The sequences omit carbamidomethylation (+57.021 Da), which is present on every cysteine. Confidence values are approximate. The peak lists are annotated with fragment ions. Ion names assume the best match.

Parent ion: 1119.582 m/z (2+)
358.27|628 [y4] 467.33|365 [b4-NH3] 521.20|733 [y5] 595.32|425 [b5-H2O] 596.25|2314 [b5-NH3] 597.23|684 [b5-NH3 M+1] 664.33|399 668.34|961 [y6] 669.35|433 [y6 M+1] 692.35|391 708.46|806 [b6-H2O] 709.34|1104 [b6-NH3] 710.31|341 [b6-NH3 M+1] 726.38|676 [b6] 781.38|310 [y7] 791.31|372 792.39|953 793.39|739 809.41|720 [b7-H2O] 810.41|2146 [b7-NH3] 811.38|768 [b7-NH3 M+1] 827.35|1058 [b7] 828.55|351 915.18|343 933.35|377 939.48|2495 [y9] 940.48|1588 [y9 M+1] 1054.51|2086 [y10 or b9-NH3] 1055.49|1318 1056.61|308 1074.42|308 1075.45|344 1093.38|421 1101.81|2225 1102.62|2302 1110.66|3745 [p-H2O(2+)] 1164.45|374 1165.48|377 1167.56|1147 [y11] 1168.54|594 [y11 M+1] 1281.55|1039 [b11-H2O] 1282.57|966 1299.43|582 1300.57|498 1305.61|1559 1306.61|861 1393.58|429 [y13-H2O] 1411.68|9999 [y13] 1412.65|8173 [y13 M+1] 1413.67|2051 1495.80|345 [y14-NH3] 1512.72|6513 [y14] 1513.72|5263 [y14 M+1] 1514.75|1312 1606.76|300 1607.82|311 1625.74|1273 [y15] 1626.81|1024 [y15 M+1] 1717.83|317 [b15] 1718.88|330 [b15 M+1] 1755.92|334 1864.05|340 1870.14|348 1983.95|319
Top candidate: QQLNEITPFIDGTLFYGPGK
Confidence in the match: 0.90
Elemental formula: C104H156N24O31 | Cleavages seen: 9 of 19 | Precursor neutral mass: 2237.149 Da | Residues the ladder does not order: Q1-E5, P8-F9, I10-D11, G12-T13, G17-K20

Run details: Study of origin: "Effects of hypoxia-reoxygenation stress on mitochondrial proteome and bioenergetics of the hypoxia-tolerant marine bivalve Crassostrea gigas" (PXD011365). Taxon: Magallana gigas. Experimental condition: material: gill mitochondria; extract: phosphoprotein-enriched mitochondrial proteins. The digest was prepared with trypsin. Expect fragment mass errors of up to 0.5 m/z.